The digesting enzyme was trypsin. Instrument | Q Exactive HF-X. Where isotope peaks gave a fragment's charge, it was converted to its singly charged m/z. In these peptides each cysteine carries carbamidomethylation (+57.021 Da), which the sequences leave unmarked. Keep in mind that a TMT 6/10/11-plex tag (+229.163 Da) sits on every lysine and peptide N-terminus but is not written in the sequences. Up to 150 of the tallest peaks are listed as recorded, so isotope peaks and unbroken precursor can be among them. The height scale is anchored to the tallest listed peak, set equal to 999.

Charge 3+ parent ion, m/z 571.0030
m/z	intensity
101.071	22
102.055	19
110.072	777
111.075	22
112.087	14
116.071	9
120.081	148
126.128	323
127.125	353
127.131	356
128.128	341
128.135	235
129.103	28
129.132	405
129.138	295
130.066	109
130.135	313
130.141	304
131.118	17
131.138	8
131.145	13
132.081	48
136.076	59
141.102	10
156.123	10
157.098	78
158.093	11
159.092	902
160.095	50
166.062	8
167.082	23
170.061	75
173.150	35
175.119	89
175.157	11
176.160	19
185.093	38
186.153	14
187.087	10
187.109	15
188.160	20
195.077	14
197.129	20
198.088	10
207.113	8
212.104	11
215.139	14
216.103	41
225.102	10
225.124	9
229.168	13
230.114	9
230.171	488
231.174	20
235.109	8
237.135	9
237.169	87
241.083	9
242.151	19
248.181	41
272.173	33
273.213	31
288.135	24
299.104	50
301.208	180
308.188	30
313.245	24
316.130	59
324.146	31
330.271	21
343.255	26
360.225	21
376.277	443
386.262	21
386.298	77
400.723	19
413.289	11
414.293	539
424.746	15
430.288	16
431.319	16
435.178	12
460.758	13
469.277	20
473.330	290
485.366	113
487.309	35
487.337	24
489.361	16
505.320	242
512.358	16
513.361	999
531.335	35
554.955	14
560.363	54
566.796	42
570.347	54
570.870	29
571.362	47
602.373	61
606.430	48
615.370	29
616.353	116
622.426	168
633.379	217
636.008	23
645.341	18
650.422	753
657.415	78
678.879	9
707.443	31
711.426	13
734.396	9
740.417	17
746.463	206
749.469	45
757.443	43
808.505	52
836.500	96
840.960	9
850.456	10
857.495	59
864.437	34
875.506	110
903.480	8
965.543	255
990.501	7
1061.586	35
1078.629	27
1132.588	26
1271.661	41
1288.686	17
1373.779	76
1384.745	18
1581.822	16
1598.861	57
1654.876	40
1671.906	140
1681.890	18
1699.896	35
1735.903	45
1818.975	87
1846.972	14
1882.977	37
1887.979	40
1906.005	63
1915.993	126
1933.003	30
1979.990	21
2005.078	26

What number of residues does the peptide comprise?
Its length is 10 residues.

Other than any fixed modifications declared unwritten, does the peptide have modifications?
No reportable modification.

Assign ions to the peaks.
101.07 is imm Q | 102.06 is imm E | 110.07 is imm H | 111.08 is imm H iso1 | 126.13 is reporter ion | 127.13 is reporter ion | 127.13 is reporter ion | 128.13 is reporter ion | 128.14 is reporter ion | 129.13 is reporter ion | 129.14 is reporter ion | 130.14 is reporter ion | 130.14 is reporter ion | 131.14 is reporter ion | 131.15 is reporter ion | 159.09 is imm W | 160.10 is imm W iso1 | 230.17 is intact tag | 231.17 is intact tag iso1 | 237.14 is internal VH | 242.15 is internal LQ | 273.21 is a1+ | 288.14 is internal WE-CO | 301.21 is b1+ | 308.19 is y3-H2O++ | 316.13 is internal WE | 324.15 is internal HW | 376.28 is y1+ | 386.30 is a2+ | 414.29 is b2+ | 485.37 is a3+ | 487.31 is y2-H2O+ | 505.32 is y2+ | 513.36 is b3+ | 615.37 is y3-H2O+ | 616.35 is y3-NH3+ | 622.43 is a4+ | 633.38 is y3+ | 650.42 is b4+ | 746.46 is y4+ | 808.51 is a5+ | 836.50 is b5+ | 857.50 is y5-H2O+ | 875.51 is y5+ | 965.54 is b6+ | 1061.59 is y6+ | 1078.63 is b7+

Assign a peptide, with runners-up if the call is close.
{"ALVHWELQEK": "99%"}